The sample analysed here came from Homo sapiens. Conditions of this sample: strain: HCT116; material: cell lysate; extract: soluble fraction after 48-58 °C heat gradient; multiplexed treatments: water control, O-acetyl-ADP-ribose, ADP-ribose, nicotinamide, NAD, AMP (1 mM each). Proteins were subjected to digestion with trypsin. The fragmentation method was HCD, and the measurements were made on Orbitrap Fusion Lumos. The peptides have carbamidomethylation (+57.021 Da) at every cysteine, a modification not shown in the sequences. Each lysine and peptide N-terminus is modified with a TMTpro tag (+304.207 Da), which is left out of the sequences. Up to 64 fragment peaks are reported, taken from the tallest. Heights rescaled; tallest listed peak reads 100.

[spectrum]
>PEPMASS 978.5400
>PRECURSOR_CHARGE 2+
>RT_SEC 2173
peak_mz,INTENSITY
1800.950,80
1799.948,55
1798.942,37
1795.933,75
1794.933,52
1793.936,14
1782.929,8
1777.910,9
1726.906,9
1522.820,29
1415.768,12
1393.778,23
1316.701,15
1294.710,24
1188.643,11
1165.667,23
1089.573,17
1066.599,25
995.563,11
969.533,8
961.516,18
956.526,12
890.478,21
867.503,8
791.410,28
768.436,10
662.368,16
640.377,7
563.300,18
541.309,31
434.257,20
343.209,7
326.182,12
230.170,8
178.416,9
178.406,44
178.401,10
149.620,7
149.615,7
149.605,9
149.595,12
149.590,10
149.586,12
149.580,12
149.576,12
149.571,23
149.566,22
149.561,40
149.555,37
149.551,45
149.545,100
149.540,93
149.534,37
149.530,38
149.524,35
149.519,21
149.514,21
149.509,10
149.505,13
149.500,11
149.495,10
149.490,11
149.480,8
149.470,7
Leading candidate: EEVEVAQVQVPTPAR
Posterior probability: 0.99
PTMs: only the fixed ones
Theoretical neutral mass: 1955.0648 Da
Error: +0.3 ppm
Protein: tRNA (guanine(27)-N(2))-dimethyltransferase (TRMT1L, Q7Z2T5)
Location: 15-29
Protein's organism: Homo sapiens
Precursor neutral mass: 1955.065 Da
Residues the ladder does not order: P11-T12, P13-R15
Fragment matches: 326.182 y3-NH3, 343.209 y3, 434.257 b1, 541.309 y5, 563.300 b2, 640.377 y6, 662.368 b3, 768.436 y7, 791.410 b4, 867.503 y8, 890.478 b5, 961.516 b6, 969.533 precursor-H2O^2+, 995.563 y9, 1066.599 y10, 1089.573 b7, 1165.667 y11, 1188.643 b8, 1294.710 y12, 1316.701 b9, 1393.778 y13, 1415.768 b10, 1522.820 y14